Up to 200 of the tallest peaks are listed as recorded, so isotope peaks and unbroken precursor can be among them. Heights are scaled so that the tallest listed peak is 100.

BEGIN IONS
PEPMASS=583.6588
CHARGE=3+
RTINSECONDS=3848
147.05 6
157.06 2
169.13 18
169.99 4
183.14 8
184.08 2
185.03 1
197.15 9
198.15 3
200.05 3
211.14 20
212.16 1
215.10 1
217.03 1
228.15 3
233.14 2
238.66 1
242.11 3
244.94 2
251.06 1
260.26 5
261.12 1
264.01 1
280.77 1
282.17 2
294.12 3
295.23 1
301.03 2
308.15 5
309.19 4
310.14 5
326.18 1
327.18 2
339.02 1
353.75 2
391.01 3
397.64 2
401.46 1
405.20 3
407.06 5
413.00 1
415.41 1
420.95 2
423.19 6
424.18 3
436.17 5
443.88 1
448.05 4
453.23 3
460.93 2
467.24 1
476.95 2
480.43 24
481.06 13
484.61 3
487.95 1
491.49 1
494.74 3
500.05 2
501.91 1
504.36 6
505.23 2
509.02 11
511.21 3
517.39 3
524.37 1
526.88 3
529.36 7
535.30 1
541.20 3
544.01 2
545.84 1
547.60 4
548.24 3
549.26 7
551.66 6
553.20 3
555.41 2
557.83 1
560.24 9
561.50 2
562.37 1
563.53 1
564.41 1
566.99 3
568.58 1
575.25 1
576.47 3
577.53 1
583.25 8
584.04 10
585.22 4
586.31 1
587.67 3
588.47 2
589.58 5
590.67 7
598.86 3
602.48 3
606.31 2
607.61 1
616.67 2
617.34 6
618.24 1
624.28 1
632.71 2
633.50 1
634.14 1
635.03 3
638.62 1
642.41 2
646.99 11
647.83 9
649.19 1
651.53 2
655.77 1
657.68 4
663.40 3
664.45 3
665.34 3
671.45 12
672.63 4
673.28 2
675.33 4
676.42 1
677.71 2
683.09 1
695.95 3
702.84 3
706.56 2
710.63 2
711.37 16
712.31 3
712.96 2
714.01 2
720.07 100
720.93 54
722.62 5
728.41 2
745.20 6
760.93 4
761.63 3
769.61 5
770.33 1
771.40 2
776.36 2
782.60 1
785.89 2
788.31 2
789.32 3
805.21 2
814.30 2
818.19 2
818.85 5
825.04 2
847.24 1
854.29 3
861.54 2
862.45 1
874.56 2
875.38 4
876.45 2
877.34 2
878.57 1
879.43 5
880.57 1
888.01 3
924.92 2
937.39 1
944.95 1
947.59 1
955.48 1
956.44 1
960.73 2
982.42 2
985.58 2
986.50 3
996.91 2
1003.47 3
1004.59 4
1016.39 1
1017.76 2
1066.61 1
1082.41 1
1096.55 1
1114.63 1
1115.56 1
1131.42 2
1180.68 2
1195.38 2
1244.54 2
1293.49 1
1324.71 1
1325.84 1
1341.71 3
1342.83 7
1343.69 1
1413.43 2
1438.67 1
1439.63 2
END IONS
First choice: LPVPPLQQSLDHYLK as its M+1 isotope [tentative, 50%]; alternatively LPVPPLQ(deam)QSLDHYLK [speculative, 25%]; alternatively LPVPPLQQ(deam)SLDHYLK [speculative, 15%]
Protein: Carnitine O-acetyltransferase (CRAT, P43155)
Location: 38-52
What each peak is (first sequence): 720.07 = y_12++, 211.14 = b_2, 711.37 = y_12-NH3++ or y_12-H2O++, 481.06 = b_9++, 671.45 = y_11++, 560.24 = y_4, 183.14 = a_2, 504.36 = b_5, 147.05 = y_1, 423.19 = y_3, 617.34 = b_6, 310.14 = b_3, 875.38 = y_7, 675.33 = y_5, 405.20 = y_3-H2O, 1341.71 = y_11, 242.11 = y_2-H2O, 1003.47 = y_8, 505.23 = b_5 13C, 876.45 = y_7 13C, 1244.54 = y_10, 676.42 = y_5 13C, 618.24 = b_6 13C

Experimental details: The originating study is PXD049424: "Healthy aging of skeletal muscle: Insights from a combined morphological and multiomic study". The sample originates from Homo sapiens. The sample: material: skeletal muscle biopsy; clinical group: healthy (no neuromuscular disorder); extract: whole tissue protein lysate, tryptic digest. Proteins were cut into peptides with trypsin. Which instrument and fragmentation? Orbitrap Fusion Lumos and HCD. Low-resolution MS/MS; allow 0.5 m/z on fragment masses.